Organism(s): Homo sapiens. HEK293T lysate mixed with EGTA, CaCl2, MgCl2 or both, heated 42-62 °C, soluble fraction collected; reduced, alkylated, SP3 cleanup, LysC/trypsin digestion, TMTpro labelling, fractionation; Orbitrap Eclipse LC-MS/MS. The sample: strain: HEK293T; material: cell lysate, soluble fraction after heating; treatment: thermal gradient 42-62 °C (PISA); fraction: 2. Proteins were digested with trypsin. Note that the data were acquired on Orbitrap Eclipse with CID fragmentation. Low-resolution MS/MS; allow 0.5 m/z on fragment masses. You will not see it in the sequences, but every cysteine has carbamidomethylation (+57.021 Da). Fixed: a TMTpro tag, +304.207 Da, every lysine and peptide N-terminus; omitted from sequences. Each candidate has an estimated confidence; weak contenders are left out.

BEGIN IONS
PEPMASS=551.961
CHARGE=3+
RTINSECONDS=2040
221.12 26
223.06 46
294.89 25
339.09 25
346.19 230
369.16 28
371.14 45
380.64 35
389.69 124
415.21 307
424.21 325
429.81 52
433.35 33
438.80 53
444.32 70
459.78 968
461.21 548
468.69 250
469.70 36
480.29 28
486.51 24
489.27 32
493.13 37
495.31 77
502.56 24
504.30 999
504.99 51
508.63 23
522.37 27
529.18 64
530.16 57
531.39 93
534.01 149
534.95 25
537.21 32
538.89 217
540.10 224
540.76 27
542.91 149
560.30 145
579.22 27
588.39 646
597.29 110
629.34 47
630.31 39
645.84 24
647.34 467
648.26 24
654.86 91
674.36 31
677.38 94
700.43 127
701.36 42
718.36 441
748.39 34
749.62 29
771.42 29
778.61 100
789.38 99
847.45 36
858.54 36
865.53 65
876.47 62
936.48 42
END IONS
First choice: TASLTSAASVDGNR (99%)
Modified residues: only the fixed ones | Monoisotopic mass: 1652.8654 Da | Order taken from the database: T1-L4, G12-R14
Explained peaks: 346.19 = y3 | 438.80 = y9 2+ | 459.78 = b7-H2O 2+ | 461.21 = y4 | 468.69 = b7 2+ | 489.27 = y10 2+ | 504.30 = b8 2+ | 538.89 = b9-H2O 2+ | 560.30 = y5 | 588.39 = b10-H2O 2+ | 597.29 = b10 2+ | 629.34 = y6-H2O | 647.34 = y6 | 648.26 = y6 isotope | 654.86 = b11 2+ | 677.38 = b4 | 718.36 = y7 | 771.42 = y8-H2O | 778.61 = b5 | 789.38 = y8 | 847.45 = b6-H2O | 865.53 = b6 | 876.47 = y9 | 936.48 = b7